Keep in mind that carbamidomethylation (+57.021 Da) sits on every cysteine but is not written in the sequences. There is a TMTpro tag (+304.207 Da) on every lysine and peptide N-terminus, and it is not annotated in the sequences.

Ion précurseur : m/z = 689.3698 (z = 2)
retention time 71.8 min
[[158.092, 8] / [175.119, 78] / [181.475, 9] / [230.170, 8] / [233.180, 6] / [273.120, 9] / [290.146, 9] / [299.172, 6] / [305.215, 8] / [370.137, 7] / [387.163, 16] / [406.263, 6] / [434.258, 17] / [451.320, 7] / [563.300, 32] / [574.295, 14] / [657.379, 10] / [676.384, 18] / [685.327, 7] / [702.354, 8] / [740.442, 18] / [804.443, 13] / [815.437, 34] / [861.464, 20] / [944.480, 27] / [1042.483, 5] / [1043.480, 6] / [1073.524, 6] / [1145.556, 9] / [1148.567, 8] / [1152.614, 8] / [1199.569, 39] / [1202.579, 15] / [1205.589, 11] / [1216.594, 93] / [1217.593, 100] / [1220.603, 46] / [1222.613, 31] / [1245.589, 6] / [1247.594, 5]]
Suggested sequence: EQ(deam)LQGLNDR - 99%
Modifications: deamidation on Q2 | Chemical formula: C51[13C]7H97N15[15N]2O21 | Precursor mass error: +2.2 ppm | Neutral mass: 1376.725 Da | Residues the ladder does not order: L6-N7
Ion assignments: y1-NH3 at 158.092, y1 at 175.119, y2-NH3 at 273.120, y2 at 290.146, internal LQG at 299.172, whole tag at 305.215, y3-NH3 at 387.163, a1 at 406.263, b1 at 434.258, b2 at 563.300, y5 at 574.295, b3 at 676.384, y6-NH3 at 685.327, y6 at 702.354, b4 at 804.443, y7 at 815.437, b5 at 861.464, y8 at 944.480

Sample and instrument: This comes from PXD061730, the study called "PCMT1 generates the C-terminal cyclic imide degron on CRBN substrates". Species in the dataset: Homo sapiens and Mus musculus. The sample: run type: fraction series; material: hippocampus; tmt channels: wild type and Crbn knockout mice (4 each); fraction: 7. Digestion protease: trypsin. Mass spectrometer: Orbitrap Eclipse. Fragmentation method: HCD.